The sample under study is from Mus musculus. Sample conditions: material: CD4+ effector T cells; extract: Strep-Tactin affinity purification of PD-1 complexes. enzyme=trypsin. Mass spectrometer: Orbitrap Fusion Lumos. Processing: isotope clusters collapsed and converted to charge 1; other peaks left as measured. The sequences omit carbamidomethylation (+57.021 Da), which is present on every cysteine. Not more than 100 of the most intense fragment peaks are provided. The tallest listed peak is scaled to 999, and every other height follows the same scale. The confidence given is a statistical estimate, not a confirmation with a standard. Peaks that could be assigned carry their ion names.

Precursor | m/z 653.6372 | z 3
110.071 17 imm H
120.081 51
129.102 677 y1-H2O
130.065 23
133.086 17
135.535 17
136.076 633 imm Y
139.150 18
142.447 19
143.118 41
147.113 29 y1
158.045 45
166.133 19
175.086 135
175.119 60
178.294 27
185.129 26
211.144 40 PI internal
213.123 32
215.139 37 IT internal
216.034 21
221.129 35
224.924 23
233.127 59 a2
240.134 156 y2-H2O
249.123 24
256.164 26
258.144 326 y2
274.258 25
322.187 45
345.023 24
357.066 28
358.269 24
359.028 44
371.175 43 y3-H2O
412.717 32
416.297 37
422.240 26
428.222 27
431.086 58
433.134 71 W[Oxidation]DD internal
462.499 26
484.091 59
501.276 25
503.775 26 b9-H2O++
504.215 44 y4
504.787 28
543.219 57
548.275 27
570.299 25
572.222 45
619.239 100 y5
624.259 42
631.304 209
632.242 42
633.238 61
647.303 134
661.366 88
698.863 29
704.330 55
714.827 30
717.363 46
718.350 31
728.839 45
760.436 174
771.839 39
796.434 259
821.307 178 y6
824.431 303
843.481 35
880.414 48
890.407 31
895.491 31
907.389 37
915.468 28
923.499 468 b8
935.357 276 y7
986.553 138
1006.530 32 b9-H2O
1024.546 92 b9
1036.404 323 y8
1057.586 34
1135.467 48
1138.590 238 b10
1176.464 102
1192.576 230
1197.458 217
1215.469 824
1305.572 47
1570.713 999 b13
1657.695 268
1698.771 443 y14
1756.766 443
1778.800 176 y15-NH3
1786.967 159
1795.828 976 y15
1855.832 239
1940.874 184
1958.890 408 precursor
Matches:
* YPIEHGIITNW[Oxidation]DDME[Dehydrated]K	90%
Formula: C88H127N21O28S
Precursor error: +0.9 ppm
Neutral mass: 1957.890 Da